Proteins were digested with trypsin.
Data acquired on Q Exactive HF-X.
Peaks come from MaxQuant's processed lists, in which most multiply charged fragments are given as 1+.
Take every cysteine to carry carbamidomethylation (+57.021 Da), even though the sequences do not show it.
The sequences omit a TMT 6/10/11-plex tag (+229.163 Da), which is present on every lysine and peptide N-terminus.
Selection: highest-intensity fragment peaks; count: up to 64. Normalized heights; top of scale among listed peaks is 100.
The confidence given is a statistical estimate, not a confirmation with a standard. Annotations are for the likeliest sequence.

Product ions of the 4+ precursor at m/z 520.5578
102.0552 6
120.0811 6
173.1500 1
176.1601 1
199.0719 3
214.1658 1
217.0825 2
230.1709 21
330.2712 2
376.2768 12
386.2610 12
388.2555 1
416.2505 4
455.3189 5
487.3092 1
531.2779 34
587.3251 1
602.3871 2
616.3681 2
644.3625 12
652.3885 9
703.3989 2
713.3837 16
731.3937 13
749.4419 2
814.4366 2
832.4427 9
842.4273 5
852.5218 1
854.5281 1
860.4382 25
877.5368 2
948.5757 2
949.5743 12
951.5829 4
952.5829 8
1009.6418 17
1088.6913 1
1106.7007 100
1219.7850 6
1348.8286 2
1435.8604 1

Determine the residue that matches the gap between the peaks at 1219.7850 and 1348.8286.
Gap 129.0436: glutamate (E), residue mass 129.0426.

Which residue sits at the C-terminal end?
K (lysine).

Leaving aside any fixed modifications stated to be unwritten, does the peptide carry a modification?
Modifications to report: none.

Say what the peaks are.
imm(E) (102.0552), imm(F) (120.0811), SE-18 internal (199.0719), SE internal (217.0825), cleaved tag (230.1709), y1 (376.2768), a1 (388.2555), b1 (416.2505), PK internal (455.3189), y2-18 (487.3092), b2 (531.2779), PKF internal (602.3871), a3 (616.3681), b3 (644.3625), y3 (652.3885), a4 (703.3989), b4-18 (713.3837), b4 (731.3937), a5 (832.4427), b5-18 (842.4273), b5 (860.4382), y4 (1009.6418), y5-18 (1088.6913), y5 (1106.7007), y6 (1219.7850), y7 (1348.8286), y8 (1435.8604)

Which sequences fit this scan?
WDLSELPKFEK
Conf.: 0.99
Other possibilities: none

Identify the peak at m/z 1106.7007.
m/z 1106.7007: y5, the last 5 residues (PKFEK), charge 1+.

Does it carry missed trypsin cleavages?
The chain stayed uncut after K8, which makes 1.

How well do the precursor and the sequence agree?
By calculation the m/z is 520.5578, which means an error of 0.0 ppm.